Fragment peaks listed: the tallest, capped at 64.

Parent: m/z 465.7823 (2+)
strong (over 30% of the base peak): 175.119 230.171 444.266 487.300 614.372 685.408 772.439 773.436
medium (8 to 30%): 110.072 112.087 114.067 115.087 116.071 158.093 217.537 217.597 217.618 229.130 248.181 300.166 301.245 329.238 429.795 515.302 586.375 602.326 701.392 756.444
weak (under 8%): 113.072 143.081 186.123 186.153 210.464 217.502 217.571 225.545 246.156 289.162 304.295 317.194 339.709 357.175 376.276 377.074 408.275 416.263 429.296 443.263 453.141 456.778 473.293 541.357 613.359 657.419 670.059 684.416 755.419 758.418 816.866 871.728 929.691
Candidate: (tmt)-VDAVAAR - secure, 99%
Precursor mass error: +0.4 ppm
Cleavages seen: 6 of 6
Neutral mass: 929.550 Da
Fragment matches:
112.087  immonium R-NH3
115.087  internal AA-CO
143.081  internal AA
158.093  y1-NH3
175.119  y1
229.130  y2-NH3
230.171  intact tag
246.156  y2
300.166  y3-NH3
301.245  a1
317.194  y3
329.238  b1
357.175  internal DAVA
416.263  y4
444.266  b2
456.778  precursor-H2O++
487.300  y5
515.302  b3
586.375  a4
602.326  y6
614.372  b4
657.419  a5
685.408  b5
756.444  b6

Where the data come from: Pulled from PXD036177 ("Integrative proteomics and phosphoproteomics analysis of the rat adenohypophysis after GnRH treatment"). Derived from Rattus norvegicus. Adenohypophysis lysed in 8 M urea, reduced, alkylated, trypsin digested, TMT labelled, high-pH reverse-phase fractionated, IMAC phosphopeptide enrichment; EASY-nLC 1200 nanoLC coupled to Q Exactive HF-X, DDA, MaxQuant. Sample details: material: adenohypophysis; multiplexed conditions: negative control and GnRH (gonadorelin) treated. Peptides were generated by digestion with trypsin. Method used for fragmentation: HCD.